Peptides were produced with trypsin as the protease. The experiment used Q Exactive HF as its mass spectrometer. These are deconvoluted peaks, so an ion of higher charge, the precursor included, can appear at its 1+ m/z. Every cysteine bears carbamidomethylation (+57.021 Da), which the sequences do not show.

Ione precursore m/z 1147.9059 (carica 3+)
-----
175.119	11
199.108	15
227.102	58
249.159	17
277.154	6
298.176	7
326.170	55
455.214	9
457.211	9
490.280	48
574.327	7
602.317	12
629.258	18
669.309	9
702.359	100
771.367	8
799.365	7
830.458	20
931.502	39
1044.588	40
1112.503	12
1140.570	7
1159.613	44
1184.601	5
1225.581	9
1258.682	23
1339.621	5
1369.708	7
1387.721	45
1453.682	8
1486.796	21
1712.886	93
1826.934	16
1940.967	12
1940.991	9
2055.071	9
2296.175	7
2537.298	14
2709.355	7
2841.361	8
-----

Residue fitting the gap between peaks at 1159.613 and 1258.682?
The separation is 99.069, consistent with valine (V) at residue mass 99.068.

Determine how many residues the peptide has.
Residue count: 31.

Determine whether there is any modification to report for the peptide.
No reportable modification.

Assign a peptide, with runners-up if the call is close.
YLPEVMGDGLANQINNPEVEVDITKPDMAIR, probability 0.99

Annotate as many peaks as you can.
y1: 175.119
y4: 490.280
y6: 702.359
y7: 830.458
y8: 931.502
y9: 1044.588
y10: 1159.613
y11: 1258.682
y12: 1387.721
y13: 1486.796
y15: 1712.886
y16: 1826.934
y17: 1940.967
y20: 2296.175
y23: 2537.298
y25: 2709.355
b2: 277.154
b5: 602.317
y12-H2O: 1369.708
a2: 249.159
a5: 574.327
int. PE-CO: 199.108
int. PE: 227.102
int. PEV: 326.170
int. PEVE: 455.214
int. PEVM: 457.211
int. PEVMGD: 629.258
int. PEVEVD: 669.309